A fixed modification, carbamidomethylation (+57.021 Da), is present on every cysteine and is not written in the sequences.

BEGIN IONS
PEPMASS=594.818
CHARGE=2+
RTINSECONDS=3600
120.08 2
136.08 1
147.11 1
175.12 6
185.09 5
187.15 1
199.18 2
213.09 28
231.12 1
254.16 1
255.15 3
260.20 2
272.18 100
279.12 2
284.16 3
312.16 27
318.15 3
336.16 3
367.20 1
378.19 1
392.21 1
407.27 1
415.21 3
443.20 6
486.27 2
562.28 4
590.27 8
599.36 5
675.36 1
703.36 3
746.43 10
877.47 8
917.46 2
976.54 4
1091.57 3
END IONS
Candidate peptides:
1. PDVMFIVDPR	99%
Mods: none
Chemical formula: C54H85N13O15S
Intensity explained: 94%
Backbone bonds with an ion: 8 of 9
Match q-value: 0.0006
Neutral mass: 1187.621 Da
Termini: one end was not made by the enzyme
Assigned peaks:
| m/z | ion |
|---|---|
| 272.18 | y2 |
| 213.09 | b2 |
| 312.16 | b3 |
| 746.43 | y6 |
| 877.47 | y7 |
| 590.27 | b5 |
| 443.20 | b4 |
| 175.12 | y1 |
| 185.09 | a2 |
| 599.36 | y5 |
| 976.54 | y8 |
| 562.28 | a5 |
| 1091.57 | y9 |
| 255.15 | y2-NH3 |
| 415.21 | a4 |
| 703.36 | b6 |
| 284.16 | a3 |
| 486.27 | y4 |
| 120.08 | F immonium |
| 279.12 | internal MF |
| 917.46 | b8 |
| 254.16 | y2-H2O |
| 675.36 | a6 |
| 392.21 | internal MFI |
| 231.12 | internal VM |
| 378.19 | internal VMF |

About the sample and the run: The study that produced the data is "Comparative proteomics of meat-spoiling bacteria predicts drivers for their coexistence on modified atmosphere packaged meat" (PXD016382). The sample: material: bacterial cells; medium: meat simulation medium; time: exponential growth phase. Digested with trypsin. The instrument was Q Exactive HF-X, and the fragmentation method was HCD.